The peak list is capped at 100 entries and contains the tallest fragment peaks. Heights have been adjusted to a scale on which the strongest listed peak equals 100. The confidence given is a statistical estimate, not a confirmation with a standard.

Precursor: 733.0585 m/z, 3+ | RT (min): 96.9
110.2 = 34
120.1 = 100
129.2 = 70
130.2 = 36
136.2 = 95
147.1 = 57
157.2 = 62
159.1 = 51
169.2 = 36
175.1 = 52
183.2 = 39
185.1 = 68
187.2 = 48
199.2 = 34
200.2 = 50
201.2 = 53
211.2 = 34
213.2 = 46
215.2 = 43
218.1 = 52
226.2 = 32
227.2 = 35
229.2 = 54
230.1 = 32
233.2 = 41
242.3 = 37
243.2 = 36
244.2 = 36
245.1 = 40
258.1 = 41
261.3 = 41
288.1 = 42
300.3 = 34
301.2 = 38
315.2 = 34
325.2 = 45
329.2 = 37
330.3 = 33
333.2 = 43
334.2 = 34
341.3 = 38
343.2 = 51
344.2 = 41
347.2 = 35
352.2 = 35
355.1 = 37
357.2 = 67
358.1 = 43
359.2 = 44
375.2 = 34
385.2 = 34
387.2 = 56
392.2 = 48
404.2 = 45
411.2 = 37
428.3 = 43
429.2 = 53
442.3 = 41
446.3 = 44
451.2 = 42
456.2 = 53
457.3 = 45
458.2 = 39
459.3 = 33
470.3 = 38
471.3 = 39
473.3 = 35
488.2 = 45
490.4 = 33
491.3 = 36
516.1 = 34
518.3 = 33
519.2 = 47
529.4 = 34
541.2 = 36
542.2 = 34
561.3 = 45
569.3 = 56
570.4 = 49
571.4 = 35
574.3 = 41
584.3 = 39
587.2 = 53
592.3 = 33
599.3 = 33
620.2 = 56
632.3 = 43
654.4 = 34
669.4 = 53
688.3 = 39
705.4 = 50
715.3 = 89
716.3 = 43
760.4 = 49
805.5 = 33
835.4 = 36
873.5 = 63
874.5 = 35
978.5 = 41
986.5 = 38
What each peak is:
- 147.1: y1
- 333.2: y2
- 404.2: y3
- 632.3: y5
- 760.4: y6
- 873.5: y7
- 986.5: y8
- 185.1: b2
- 343.2: b4
- 456.2: b5
- 584.3: b6
- 471.3: b10^2
- 159.1: imm W
- 874.5: y7+i
Shortlist: {"ALSALQQGGDAQAILQDLAWK": 0.99}
Elemental formula: C97H157N27O31 | Calculated monoisotopic mass: 2196.1539 Da | Error: -0.1 ppm | Intensity explained: 15% | Cleavages seen: 12 of 20 | Measured neutral mass: 2196.154 Da | Order not fixed by the main ion series: A1-L2, S3-A4, Q7-D10, A11-A13, D17-L18

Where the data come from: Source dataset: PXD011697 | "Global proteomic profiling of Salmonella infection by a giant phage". Species sampled: Salmonella phage SPN3US. Protein digestion was performed with trypsin. Data acquired on Orbitrap Fusion Lumos. Fragment m/z values are accurate only to about 0.5.